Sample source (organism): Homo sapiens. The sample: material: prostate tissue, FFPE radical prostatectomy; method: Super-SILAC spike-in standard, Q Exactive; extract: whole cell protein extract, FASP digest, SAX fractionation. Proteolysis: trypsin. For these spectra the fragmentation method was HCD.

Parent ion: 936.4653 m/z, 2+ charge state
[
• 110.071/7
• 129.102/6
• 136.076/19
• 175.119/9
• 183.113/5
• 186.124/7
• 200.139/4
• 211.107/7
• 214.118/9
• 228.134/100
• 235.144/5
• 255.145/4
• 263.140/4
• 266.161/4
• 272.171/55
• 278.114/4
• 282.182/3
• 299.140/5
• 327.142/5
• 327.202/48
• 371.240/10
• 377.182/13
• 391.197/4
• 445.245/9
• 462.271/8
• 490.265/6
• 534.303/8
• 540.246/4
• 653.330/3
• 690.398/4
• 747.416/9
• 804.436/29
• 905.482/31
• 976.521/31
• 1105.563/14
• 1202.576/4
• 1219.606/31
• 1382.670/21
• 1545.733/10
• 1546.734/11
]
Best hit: INVYYNEAAGN[+0.9840]KYVPR
Assignment confidence: confident
PTMs: deamidation on N11
Precursor mass error: -2.8 ppm
Explained intensity: 84%
Protein's organism: Homo sapiens
Measured neutral mass: 1870.916 Da
Fragment assignments: [(175.119, "y1"), (272.171, "y2"), (371.240, "y3"), (534.303, "y4"), (905.482, "y8"), (976.521, "y9"), (1105.563, "y10"), (1219.606, "y11"), (1382.670, "y12"), (1545.733, "y13"), (228.134, "b2"), (327.202, "b3"), (490.265, "b4"), (653.330, "b5"), (255.145, "y2-NH3"), (1202.576, "y11-NH3"), (211.107, "b2-NH3"), (200.139, "a2"), (462.271, "a4"), (186.124, "NV-CO internal"), (214.118, "NV internal"), (235.144, "VY-CO internal"), (263.140, "VY internal"), (278.114, "YN internal"), (377.182, "NVY internal"), (540.246, "NVYY internal"), (136.076, "Imm-Y"), (1546.734, "y13 isotope")]